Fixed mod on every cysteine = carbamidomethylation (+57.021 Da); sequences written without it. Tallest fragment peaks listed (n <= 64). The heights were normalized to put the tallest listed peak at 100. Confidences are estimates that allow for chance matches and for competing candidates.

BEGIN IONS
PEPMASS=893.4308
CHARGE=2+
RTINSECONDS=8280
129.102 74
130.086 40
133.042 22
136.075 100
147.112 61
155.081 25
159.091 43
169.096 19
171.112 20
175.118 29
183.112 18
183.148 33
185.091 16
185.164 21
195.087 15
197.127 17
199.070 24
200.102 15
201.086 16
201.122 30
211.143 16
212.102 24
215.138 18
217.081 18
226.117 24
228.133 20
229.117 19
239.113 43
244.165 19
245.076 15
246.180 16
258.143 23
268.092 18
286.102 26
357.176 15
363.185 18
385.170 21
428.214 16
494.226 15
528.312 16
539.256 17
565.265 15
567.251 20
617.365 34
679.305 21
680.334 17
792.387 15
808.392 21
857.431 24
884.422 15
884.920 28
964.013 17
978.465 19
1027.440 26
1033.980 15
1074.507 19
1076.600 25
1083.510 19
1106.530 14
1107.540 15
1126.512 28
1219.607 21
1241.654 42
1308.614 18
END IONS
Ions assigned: 129.102: y1-H2O; 147.112: y1; 239.113: b2; 159.091: immonium W; 130.086: y1-NH3; 884.920: prec-NH3(2+); 258.143: y2-H2O; 1219.607: y10; 808.392: b7; 679.305: y6; 567.251: b5; 978.465: y8; 363.185: y3; 680.334: b6; 539.256: a5; 1107.540: y9 13C; 494.226: y4; 884.422: prec-H2O(2+); 792.387: y7; 565.265: y5; 1106.530: y9
Possible peptides:
#1 HTDNVIQWLNAMSEK (99%)
Elemental formula: C77H120N22O25S | Bond coverage: 10 of 14 | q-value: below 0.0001 | Species: Sparus aurata | Order not shown by the fragments: H1-T2, D3-V5, S13-E14

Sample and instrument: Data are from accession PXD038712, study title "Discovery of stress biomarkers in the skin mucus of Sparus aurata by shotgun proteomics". This sample is of Sparus aurata origin. Enzyme used for proteolysis: trypsin. Mass spectrometer used: Q Exactive.